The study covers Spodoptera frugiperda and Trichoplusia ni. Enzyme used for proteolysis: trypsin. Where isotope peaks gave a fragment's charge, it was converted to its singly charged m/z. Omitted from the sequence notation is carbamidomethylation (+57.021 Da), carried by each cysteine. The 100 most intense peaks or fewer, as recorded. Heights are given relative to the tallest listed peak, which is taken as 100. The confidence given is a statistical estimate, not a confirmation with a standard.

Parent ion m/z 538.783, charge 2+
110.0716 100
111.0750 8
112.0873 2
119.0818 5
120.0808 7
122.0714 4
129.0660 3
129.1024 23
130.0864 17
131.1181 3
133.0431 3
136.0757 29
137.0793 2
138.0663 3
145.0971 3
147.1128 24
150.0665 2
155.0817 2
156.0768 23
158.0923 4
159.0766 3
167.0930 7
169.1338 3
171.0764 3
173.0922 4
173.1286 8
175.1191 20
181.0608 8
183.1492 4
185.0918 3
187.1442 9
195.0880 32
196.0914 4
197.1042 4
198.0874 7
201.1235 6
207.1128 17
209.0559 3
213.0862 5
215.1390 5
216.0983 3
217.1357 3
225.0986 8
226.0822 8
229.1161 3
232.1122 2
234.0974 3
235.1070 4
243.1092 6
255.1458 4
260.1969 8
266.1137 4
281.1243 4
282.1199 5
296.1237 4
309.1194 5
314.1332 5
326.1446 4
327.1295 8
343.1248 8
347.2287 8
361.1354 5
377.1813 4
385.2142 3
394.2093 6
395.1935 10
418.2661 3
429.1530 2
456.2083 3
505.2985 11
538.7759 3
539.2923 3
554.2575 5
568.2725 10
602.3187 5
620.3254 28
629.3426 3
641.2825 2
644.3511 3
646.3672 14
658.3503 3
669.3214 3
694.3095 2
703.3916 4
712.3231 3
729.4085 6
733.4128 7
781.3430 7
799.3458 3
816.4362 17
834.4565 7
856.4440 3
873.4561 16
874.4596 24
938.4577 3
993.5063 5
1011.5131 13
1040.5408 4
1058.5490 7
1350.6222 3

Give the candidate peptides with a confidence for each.
QNTIDSASIK (confidence 99%)

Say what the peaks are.
* 620.3254 = y6
* 147.1128 = y1
* 129.1024 = y1-H2O
* 130.0864 = y1-NH3
* 505.2985 = y5
* 347.2287 = y3
* 226.0822 = b2-NH3
* 260.1969 = y2
* 327.1295 = b3-NH3
* 225.0986 = b2-H2O
* 733.4128 = y7
* 834.4565 = y8
* 243.1092 = b2
* 554.2575 = b5-H2O
* 361.1354 = internal DSAS
* 602.3187 = y6-H2O
* 326.1446 = b3-H2O
* 418.2661 = y4
* 712.3231 = b7-H2O
* 641.2825 = b6-H2O

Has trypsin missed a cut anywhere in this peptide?
No missed sites.

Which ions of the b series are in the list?
b2.